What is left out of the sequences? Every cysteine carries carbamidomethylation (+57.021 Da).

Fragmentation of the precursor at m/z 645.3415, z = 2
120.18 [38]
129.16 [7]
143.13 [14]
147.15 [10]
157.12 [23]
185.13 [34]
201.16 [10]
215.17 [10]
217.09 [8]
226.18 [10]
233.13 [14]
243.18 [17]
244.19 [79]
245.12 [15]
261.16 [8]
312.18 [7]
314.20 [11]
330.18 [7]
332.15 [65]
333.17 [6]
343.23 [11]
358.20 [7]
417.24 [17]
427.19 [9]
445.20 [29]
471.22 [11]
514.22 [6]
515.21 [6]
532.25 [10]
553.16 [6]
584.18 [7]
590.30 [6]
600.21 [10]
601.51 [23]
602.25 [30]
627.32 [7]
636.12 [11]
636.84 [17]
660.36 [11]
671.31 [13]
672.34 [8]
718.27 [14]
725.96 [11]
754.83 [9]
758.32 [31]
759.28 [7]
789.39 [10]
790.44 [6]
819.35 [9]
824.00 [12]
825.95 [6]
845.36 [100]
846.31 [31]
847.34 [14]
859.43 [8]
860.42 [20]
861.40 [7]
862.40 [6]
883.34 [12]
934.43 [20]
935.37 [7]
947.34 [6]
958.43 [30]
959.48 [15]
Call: SPFLSSAEGAVPK (0.99)
Mods: none
Molecular formula: C58H92N14O19
Intensity explained: 61%
Bond coverage: 10 of 12
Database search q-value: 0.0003
Fragment matches:
120.18 [38] (Imm-F)
129.16 [7] (y1-H2O)
143.13 [14] (?)
147.15 [10] (y1)
157.12 [23] (a2)
185.13 [34] (b2)
201.16 [10] (?)
215.17 [10] (?)
217.09 [8] (?)
226.18 [10] (y2-H2O)
233.13 [14] (?)
243.18 [17] (?)
244.19 [79] (y2)
245.12 [15] (?)
261.16 [8] (?)
312.18 [7] (?)
314.20 [11] (b3-H2O)
330.18 [7] (?)
332.15 [65] (b3)
333.17 [6] (?)
343.23 [11] (y3)
358.20 [7] (?)
417.24 [17] (a4)
427.19 [9] (b4-H2O)
445.20 [29] (b4)
471.22 [11] (y5)
514.22 [6] (b5-H2O)
515.21 [6] (b5-NH3)
532.25 [10] (b5)
553.16 [6] (y11++)
584.18 [7] (?)
590.30 [6] (?)
600.21 [10] (y6)
601.51 [23] (?)
602.25 [30] (?)
627.32 [7] (?)
636.12 [11] (?)
636.84 [17] (?)
660.36 [11] (?)
671.31 [13] (y7)
672.34 [8] (?)
718.27 [14] (?)
725.96 [11] (?)
754.83 [9] (?)
758.32 [31] (y8)
759.28 [7] (y8 isotope)
789.39 [10] (?)
790.44 [6] (?)
819.35 [9] (b8)
824.00 [12] (?)
825.95 [6] (?)
845.36 [100] (y9)
846.31 [31] (y9 isotope)
847.34 [14] (?)
859.43 [8] (?)
860.42 [20] (?)
861.40 [7] (?)
862.40 [6] (?)
883.34 [12] (?)
934.43 [20] (?)
935.37 [7] (?)
947.34 [6] (b10)
958.43 [30] (y10)
959.48 [15] (y10 isotope)

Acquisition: Protease for the digest: trypsin. Fragmentation type: HCD. MS2 resolution: low (0.5 m/z tolerance).